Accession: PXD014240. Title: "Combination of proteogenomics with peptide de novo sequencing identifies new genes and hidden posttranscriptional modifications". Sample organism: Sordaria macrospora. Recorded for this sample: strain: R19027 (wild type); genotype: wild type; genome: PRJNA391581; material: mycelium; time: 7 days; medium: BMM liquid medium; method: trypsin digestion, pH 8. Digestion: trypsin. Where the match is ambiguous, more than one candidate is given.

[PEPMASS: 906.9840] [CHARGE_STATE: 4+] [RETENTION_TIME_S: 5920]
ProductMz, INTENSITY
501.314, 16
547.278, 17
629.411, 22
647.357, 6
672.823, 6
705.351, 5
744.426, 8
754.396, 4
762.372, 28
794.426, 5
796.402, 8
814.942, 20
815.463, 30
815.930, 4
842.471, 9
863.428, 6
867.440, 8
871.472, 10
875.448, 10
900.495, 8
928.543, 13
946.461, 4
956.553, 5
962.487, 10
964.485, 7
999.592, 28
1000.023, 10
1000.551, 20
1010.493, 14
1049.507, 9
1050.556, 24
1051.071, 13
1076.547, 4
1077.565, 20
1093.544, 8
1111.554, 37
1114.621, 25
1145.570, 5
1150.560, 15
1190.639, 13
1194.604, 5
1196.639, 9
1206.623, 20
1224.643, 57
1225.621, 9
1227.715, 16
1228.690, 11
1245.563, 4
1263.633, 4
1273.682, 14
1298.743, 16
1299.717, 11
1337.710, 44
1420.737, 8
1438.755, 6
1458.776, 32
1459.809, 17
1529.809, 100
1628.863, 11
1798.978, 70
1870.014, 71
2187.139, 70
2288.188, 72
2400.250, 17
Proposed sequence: FPPRQPASETLLTSTEAGLVAC(+57.02)ALDALADKGAVVR (confidence 99%)
Formula: C158H262N44O51S | Precursor error: +2.4 ppm | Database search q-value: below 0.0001 | Source protein: ABC transporter domain-containing protein (SMACR_09589, A0A8S8ZD37) | Order not fixed by the main ion series: F1-A7, S8-E9, G31-R35
Marked peaks: y5 at 501.314; b10-H2O^2 at 547.278; y6 at 629.411; int. PPRQPA at 647.357; y7 at 744.426; b14-H2O^2 at 754.396; b7 at 794.426; y16^2 at 814.942; y8 at 815.463; y17^2 at 871.472; y9 at 928.543; y10 at 999.592; y20^2 at 1000.023; b9 at 1010.493; y21^2 at 1050.556; b10-H2O at 1093.544; b10 at 1111.554; y11 at 1114.621; a11 at 1196.639; b11-H2O at 1206.623; b11 at 1224.643; y12 at 1227.715; y13 at 1298.743; y26-NH3^2 at 1299.717; b12 at 1337.710; b13-H2O at 1420.737; b13 at 1438.755; y14 at 1458.776; y15 at 1529.809; y16 at 1628.863; y18 at 1798.978; y19 at 1870.014; y22 at 2187.139; y23 at 2288.188